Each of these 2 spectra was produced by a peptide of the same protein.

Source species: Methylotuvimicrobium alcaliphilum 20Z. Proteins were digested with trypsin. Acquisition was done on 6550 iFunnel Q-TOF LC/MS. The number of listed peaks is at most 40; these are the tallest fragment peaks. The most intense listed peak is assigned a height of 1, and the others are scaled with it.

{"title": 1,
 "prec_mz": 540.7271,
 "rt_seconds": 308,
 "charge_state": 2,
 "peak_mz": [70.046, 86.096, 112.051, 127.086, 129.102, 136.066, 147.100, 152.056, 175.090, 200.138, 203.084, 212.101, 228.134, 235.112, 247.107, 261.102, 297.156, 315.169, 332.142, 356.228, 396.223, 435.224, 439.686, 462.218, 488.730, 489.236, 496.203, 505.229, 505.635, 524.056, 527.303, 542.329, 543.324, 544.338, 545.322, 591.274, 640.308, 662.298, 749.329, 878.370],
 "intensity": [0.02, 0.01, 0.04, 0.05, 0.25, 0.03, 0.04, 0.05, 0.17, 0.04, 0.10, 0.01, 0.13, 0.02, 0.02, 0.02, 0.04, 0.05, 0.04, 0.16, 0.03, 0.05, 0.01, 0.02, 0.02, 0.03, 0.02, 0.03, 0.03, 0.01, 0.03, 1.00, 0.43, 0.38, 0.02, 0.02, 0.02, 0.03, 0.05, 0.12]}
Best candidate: AMESAEGEEK [0.99]
Peak assignments:
ion	m/z
y1-H2O+	129.102
a2+	175.090
y8+	878.370
b2+	203.084
y7+	749.329
y6+	662.298
y4+	462.218
y9-H2O++	496.203
y8++	439.686

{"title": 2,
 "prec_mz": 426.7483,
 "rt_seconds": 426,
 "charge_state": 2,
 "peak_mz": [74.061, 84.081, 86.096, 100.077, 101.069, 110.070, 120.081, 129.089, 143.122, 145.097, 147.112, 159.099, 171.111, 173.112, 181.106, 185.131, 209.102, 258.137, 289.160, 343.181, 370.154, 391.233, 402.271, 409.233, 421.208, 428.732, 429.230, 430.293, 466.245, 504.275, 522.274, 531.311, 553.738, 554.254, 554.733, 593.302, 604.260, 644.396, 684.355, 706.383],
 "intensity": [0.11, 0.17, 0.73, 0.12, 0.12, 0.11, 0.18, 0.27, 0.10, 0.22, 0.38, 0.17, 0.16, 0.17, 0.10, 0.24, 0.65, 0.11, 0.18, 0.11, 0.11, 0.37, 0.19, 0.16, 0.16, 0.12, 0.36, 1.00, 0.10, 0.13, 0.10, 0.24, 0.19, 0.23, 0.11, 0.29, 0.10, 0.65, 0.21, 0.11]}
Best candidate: AHLEAAIK [0.99]
Peak assignments:
ion	m/z
immonium L/I	86.096
y6+	644.396
b2+	209.102
y1+	147.112
y7++	391.233
b6+	593.302
y5+	531.311
y4+	402.271
immonium K-NH3	84.081
b7+	706.383
immonium H	110.070
b5+	522.274
a2+	181.106

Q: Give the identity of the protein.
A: Metal-binding protein smbP (Modular protein) (MEALZ_1621, G4SZG8).

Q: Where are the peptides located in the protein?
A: AMESAEGEEK (61-70), AHLEAAIK (71-78).

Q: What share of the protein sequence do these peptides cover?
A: 18 of 147 residues covered (12%).